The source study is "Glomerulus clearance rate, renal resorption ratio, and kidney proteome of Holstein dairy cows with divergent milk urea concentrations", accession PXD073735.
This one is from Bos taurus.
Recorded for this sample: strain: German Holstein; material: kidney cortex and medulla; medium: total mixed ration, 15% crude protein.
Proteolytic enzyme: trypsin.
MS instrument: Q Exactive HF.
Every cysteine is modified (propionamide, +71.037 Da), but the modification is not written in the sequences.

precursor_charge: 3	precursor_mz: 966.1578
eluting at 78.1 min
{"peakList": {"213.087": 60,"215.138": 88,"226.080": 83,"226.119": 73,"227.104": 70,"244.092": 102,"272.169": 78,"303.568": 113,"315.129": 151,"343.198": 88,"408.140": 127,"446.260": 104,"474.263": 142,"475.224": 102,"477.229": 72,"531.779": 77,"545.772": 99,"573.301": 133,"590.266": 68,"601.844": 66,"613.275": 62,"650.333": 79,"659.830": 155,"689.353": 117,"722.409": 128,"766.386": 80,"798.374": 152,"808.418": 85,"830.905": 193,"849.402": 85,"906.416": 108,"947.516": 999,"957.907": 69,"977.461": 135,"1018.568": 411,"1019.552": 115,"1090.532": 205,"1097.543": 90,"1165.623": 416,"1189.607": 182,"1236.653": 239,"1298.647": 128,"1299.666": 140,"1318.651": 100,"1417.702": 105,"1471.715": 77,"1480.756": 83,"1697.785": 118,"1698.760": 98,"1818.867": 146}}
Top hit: TGLSLKDM(+15.99)DLVEVNEAFAPQYLAVEK (0.90)
Mods: oxidation on M8 | Elemental formula: C129H206N30O43S | Theoretical neutral mass: 2895.4576 Da | Intensity explained: 62% | Cleavages seen: 12 of 25 | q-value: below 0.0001 | Protein match: 3-ketoacyl-CoA thiolase, mitochondrial (ACAA2, Q3T0R7)
Identified fragments: internal NE-18 226.080 | internal PQ 226.119 | internal NE 244.092 | internal NEA 315.129 | y(4) 446.260 | y(8)^2+ 474.263 | internal M(+15.99)DLV 475.224 | b(10)^2+ 545.772 | internal PQYLA 573.301 | b(12)^2+ 659.830 | y(6) 722.409 | b(14)^2+ 766.386 | b(15)^2+ 830.905 | y(8) 947.516 | b(9) 977.461 | y(9) 1018.568 | b(10) 1090.532 | y(10) 1165.623 | b(11) 1189.607 | y(11) 1236.653 | b(12) 1318.651 | b(13) 1417.702